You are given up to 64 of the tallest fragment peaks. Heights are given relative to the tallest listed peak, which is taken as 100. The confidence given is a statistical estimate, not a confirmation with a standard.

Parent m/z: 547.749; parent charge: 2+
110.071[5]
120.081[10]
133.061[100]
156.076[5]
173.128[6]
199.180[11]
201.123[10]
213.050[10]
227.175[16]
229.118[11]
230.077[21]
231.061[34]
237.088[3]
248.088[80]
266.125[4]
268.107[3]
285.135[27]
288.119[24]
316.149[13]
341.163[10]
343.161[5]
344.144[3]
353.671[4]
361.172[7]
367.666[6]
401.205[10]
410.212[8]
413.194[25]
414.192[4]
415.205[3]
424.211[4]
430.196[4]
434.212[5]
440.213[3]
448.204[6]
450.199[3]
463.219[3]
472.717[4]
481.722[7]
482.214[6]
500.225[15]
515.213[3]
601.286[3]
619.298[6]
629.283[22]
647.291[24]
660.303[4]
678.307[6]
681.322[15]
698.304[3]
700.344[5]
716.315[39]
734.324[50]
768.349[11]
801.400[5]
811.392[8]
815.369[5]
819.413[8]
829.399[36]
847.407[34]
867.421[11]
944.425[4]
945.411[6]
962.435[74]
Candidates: {"FHQSFSLDN": "99%"}
Elemental formula: C49H67N13O16
Share of listed intensity explained: 79%
Cleavages seen: 7 of 8
Measured neutral mass: 1093.483 Da
Ions assigned:
110.071	immonium H
120.081	immonium F
133.061	y1+
173.128	SL-CO internal
201.123	SL internal
229.118	LD internal
230.077	y2-H2O+
231.061	y2-NH3+
248.088	y2+
266.125	HQ internal
285.135	b2+
316.149	SLD internal
343.161	y3-H2O+
344.144	y3-NH3+
361.172	y3+
367.666	b6++
413.194	b3+
415.205	b7-H2O++
424.211	b7++
430.196	y4-H2O+
448.204	y4+
450.199	QSFS internal
463.219	FSLD internal
472.717	b8-H2O++
481.722	b8++
482.214	b4-H2O+
500.225	b4+
619.298	a5+
629.283	b5-H2O+
647.291	b5+
716.315	b6-H2O+
734.324	b6+
819.413	a7+
829.399	b7-H2O+
847.407	b7+
944.425	b8-H2O+
945.411	b8-NH3+
962.435	b8+

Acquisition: Recorded for this sample: run type: standard. Fragmentation: HCD. The sample consists of synthetic peptides.